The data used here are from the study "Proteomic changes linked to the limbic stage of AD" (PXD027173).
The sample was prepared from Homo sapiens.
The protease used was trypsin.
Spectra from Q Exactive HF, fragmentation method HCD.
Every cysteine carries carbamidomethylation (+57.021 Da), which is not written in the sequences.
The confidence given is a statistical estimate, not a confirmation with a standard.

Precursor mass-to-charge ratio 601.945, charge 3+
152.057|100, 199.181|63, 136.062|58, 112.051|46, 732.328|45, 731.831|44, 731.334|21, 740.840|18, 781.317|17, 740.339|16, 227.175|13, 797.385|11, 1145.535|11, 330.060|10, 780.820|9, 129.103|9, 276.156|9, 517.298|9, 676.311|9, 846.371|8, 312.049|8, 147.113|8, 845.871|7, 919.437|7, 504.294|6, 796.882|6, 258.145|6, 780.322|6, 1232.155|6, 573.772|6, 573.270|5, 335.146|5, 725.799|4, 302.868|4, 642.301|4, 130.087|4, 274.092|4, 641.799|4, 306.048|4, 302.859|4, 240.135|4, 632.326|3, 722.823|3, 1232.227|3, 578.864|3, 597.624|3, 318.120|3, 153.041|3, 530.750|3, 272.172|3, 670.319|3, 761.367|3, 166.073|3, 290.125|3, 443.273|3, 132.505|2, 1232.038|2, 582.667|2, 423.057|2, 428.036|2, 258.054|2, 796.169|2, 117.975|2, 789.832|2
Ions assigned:
| m/z | ion |
|---|---|
| 129.103 | y1-H2O |
| 130.087 | y1-NH3 |
| 147.113 | y1 |
| 199.181 | a2 |
| 227.175 | b2 |
| 258.145 | y2-H2O |
| 276.156 | y2 |
| 517.298 | y4 |
| 573.270 | y10²⁺ |
| 573.772 | y10²⁺ 13C |
| 632.326 | y5 |
| 641.799 | y11²⁺ |
| 642.301 | y11²⁺ 13C |
| 676.311 | y12-H3PO4²⁺ |
| 740.339 | y13-H3PO4²⁺ |
| 740.840 | y13-H3PO4²⁺ 13C |
| 761.367 | y6 |
| 780.322 | y13-H2O²⁺ |
| 780.820 | y13-NH3²⁺ |
| 781.317 | y13-NH3²⁺ 13C |
| 796.882 | y14-H3PO4²⁺ |
| 797.385 | y14-H3PO4²⁺ 13C |
| 845.871 | y14²⁺ |
| 846.371 | y14²⁺ 13C |
| 919.437 | y8 |
| 1145.535 | y10 |
Top hit: LIQS[Phospho]HPESAEDLQEK
Estimated confidence: 99%
Modified residues: phosphorylation on S4
Calculated monoisotopic mass: 1802.8088 Da
Share of listed intensity explained: 39%
Species: Homo sapiens